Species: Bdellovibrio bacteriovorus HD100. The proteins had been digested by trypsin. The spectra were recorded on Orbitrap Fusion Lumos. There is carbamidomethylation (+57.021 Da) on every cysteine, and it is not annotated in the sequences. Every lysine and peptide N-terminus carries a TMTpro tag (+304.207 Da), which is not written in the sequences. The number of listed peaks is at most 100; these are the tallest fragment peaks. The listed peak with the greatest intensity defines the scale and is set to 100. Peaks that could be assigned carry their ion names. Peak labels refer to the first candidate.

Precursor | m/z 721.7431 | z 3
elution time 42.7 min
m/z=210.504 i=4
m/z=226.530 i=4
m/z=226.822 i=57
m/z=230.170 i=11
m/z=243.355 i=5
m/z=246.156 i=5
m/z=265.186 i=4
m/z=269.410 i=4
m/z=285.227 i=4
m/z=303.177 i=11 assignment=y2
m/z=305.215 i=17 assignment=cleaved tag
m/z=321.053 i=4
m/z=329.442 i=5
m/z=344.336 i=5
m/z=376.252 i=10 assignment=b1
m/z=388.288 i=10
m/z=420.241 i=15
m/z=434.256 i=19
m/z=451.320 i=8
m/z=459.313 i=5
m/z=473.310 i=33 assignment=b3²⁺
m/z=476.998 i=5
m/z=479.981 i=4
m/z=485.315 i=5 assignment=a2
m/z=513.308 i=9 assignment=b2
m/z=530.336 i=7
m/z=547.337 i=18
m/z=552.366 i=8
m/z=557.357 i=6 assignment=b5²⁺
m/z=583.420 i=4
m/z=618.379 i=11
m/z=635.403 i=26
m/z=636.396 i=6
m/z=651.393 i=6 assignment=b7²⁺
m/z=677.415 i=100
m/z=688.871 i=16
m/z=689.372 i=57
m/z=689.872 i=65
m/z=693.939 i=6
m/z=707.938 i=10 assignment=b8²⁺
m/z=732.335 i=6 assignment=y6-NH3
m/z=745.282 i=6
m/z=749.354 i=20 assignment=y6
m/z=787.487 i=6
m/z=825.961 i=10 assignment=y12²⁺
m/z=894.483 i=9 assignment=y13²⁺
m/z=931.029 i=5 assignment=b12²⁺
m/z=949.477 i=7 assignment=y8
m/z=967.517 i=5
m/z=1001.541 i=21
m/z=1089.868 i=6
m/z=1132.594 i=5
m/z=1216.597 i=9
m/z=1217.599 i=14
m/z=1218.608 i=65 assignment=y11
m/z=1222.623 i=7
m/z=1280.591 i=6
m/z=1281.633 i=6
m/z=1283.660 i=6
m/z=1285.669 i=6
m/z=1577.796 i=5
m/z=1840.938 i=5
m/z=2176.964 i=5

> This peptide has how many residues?
14 residues in total.

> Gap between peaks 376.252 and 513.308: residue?
The gap amounts to 137.056; the matching residue is histidine (H) at residue mass 137.059.

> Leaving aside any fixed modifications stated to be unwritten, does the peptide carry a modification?
No reportable modification.

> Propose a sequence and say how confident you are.
AHKPATSLPYGEQR
P(correct): 99%

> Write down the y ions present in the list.
y2, y6, y8, y11, y12 and y13.

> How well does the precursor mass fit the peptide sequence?
Theoretical m/z 721.7437; mass error -0.9 ppm.

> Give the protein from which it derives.
Branched-chain amino acid transport system (livG, Q6MHZ6), residues 159 to 172.

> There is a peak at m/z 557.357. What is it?
The peak at m/z 557.357 is assigned to b5²⁺, which represents the first 5 residues (AHKPA), charge 2+.